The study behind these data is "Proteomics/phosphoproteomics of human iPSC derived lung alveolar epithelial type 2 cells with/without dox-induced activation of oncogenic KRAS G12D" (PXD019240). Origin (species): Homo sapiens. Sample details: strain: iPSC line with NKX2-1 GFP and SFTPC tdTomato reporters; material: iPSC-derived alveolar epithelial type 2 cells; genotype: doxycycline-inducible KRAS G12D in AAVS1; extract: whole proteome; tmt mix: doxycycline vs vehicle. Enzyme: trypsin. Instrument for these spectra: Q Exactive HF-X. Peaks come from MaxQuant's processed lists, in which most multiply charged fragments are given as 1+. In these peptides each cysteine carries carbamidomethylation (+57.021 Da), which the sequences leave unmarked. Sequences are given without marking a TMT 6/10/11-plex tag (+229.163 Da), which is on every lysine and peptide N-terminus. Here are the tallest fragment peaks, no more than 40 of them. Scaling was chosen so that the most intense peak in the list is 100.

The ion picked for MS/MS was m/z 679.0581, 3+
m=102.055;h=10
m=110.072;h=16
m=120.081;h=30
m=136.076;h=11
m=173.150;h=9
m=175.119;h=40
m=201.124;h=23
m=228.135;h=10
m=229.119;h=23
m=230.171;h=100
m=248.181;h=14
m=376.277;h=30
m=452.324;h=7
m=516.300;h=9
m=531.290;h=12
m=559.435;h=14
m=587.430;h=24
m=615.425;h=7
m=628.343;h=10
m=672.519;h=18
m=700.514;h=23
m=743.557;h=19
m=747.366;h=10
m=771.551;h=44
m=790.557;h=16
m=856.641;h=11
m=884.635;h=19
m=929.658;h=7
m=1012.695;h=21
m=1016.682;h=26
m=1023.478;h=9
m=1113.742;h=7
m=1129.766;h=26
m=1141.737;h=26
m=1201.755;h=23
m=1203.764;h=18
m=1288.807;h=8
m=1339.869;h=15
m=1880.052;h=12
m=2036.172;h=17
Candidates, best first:
1) KLALQEFSELNER [confident, 99%]
Calculated monoisotopic mass: 2034.1515 Da
Precursor mass error: +0.5 ppm
Share of listed intensity explained: 59%
From protein: Serine/threonine-protein kinase MRCK beta (CDC42BPB, Q9Y5S2)
Position in protein: 571-583
Neutral mass: 2034.152 Da
Peak annotations: 102.055 is imm(E), 120.081 is imm(F), 175.119 is y1, 228.135 is internal LN, 230.171 is whole tag, 531.290 is y4, 559.435 is a1, 587.430 is b1, 672.519 is a2, 700.514 is b2, 743.557 is a3, 747.366 is y6, 771.551 is b3, 856.641 is a4, 884.635 is b4, 1012.695 is b5, 1023.478 is y8, 1113.742 is a6, 1141.737 is b6, 1288.807 is b7